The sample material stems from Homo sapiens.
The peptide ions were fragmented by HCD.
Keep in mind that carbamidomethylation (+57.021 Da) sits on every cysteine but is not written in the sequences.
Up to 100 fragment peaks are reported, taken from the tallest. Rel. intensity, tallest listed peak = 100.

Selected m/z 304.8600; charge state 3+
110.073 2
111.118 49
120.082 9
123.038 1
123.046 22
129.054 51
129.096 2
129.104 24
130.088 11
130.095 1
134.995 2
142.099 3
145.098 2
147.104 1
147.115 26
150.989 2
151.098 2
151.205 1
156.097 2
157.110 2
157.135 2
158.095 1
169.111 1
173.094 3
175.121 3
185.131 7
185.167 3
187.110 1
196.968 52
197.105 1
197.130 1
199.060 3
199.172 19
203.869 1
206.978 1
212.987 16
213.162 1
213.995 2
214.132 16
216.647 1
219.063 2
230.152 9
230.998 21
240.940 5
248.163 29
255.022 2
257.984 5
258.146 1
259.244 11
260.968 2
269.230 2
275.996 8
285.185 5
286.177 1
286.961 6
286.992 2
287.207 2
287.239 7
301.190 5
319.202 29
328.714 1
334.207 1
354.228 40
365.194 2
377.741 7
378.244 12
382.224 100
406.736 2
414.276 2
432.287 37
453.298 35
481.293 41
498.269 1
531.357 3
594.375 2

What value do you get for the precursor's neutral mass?
911.558 Da, from (m/z − 1.00728) × 3.

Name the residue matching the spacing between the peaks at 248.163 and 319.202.
The spacing of 71.039 matches alanine (A), whose residue mass is 71.037.

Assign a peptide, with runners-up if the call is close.
RGPAVLATK (very strong, 99%)

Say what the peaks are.
  129.104 y1-H2O
  130.088 y1-NH3
  145.098 int(AT-CO)
  147.115 y1
  151.098 y3-H2O++
  156.097 b3++
  157.135 int(LA-CO)
  173.094 int(AT)
  185.131 int(LA)
  185.167 int(VL-CO)
  197.105 b2-NH3
  213.162 int(VL)
  214.132 b2
  216.647 y4++
  230.152 y2-H2O
  248.163 y2
  286.177 int(LAT)
  301.190 y3-H2O
  319.202 y3
  354.228 a4
  365.194 b4-NH3
  382.224 b4
  414.276 y4-H2O
  432.287 y4
  453.298 a5
  481.293 b5
  531.357 y5
  594.375 b6

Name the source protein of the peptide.
Unconventional myosin-VI (MYO6, Q9UM54), residues 1068 to 1076.

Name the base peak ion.
The peak at m/z 382.224 belongs to b4, i.e. the first 4 residues (RGPA), charge 1+.